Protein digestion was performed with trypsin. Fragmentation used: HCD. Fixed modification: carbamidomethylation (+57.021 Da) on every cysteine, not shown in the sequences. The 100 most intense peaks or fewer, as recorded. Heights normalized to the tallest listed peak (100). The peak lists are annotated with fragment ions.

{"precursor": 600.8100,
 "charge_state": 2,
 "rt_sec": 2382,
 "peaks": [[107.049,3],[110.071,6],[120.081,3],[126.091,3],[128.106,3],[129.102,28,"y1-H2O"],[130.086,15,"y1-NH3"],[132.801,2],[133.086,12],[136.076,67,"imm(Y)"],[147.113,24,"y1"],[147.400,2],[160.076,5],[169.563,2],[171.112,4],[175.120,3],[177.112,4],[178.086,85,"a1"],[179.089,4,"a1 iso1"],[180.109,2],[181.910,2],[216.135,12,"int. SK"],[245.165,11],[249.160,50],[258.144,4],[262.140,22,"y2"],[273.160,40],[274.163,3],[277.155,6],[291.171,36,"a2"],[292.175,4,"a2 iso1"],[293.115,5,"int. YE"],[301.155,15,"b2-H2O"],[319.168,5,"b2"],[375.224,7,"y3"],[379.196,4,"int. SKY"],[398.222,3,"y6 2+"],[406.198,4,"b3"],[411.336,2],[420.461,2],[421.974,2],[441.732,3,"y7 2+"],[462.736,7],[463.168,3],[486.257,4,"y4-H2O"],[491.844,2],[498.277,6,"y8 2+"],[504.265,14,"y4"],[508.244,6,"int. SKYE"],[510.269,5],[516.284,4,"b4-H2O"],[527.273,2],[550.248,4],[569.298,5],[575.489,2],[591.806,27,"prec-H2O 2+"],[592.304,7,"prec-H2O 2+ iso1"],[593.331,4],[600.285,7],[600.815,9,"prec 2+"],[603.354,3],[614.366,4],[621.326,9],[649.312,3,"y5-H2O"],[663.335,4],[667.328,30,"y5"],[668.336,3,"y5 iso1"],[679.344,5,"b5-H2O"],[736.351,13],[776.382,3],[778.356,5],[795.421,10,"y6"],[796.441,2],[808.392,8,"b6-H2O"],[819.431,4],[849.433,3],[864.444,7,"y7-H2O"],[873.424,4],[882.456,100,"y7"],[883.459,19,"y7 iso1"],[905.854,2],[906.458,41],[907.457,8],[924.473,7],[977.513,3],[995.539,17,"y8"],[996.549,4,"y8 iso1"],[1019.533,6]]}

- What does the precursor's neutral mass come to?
  1199.605 Da, which is the difference m/z − 1.00728 multiplied by 2.

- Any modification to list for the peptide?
  Yes; acetylation on the N-terminus.

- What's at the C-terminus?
  K (lysine).

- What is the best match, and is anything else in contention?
  [Acetyl]-YISKYELDK (confidence 0.99)

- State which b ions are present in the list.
  b2 and b3.

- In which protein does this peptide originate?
  Complement C3 (C3, P01024), residues 1428 to 1436.

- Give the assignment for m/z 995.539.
  m/z 995.539 is y8: the last 8 residues (ISKYELDK), charge 1+.

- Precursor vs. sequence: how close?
  Against the calculated m/z of 600.8110, the error is -1.6 ppm.